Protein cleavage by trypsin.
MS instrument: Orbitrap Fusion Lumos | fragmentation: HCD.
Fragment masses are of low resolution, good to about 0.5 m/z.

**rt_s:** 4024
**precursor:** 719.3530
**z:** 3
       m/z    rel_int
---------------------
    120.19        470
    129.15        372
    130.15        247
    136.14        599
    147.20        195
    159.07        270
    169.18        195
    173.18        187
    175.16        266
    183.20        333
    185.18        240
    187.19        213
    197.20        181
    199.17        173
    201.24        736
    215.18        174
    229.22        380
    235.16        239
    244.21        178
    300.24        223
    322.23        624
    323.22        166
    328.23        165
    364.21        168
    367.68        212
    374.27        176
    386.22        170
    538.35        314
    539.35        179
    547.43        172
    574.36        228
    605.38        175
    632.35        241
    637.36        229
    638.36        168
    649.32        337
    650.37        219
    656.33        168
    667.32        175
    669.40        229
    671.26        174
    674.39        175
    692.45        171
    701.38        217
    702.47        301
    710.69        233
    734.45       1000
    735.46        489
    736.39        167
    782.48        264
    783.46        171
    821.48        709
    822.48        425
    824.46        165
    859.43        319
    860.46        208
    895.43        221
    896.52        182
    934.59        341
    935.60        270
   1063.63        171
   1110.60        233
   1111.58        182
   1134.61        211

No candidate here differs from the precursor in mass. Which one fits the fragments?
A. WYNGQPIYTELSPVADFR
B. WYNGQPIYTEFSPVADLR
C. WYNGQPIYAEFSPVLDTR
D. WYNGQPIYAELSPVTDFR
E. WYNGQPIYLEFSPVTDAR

The peptide is WYNGQPIYAELSPVTDFR (D). The b and y ions that match come to 5 for A, 4 for B, 6 for C, 12 for D and 4 for E.

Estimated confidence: confident
Ion assignments: [(175.16, "y1"), (322.23, "y2"), (538.35, "y4"), (637.36, "y5"), (734.45, "y6"), (821.48, "y7"), (934.59, "y8"), (1063.63, "y9"), (1134.61, "y10"), (649.32, "b5"), (859.43, "b7"), (547.43, "b9++"), (120.19, "immonium F"), (136.14, "immonium Y"), (159.07, "immonium W"), (735.46, "y6 isotope"), (822.48, "y7 isotope")]